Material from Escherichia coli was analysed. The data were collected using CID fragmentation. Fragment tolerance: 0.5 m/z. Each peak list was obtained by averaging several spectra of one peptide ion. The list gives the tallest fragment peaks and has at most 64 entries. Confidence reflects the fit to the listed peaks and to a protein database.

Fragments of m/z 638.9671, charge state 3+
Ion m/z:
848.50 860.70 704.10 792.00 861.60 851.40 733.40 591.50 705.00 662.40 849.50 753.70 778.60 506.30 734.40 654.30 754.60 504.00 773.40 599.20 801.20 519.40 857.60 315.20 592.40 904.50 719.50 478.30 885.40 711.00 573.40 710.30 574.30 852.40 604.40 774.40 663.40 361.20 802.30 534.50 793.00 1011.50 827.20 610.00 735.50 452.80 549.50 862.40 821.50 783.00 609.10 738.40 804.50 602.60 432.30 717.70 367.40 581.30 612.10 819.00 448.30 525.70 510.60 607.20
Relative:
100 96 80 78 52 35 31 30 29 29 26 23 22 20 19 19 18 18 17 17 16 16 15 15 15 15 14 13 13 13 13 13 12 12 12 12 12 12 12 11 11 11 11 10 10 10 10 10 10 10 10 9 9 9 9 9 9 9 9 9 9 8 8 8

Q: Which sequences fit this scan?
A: {"NSLYLAANGYDVDAWDK": 0.99}

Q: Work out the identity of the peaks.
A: b3 (315.20); y6(2+) or b7(2+) (367.40); y3 (448.30); b9(2+) (452.80); b4 (478.30); y8(2+) (506.30); y4 (519.40); b10(2+) (534.50); b6 (662.40); b6+i (663.40); y13(2+) (719.50); y6 or b7 (733.40); y14-H2O(2+) (792.00); y14(2+) (801.20); y7 (848.50); y7+i (849.50); y15(2+) (857.60); b9 (904.50); y8 (1011.50)

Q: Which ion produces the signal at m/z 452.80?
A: Peak m/z 452.80 -> b9(2+): the first 9 residues (NSLYLAANG), charge 2+.

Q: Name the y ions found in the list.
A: y3, y4, y7, y8, y13, y14 and y15.

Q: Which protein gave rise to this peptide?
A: Tellurite methyltransferase (tehB, P25397), residues 44 to 60.

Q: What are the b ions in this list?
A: b3, b4, b6, b9 and b10.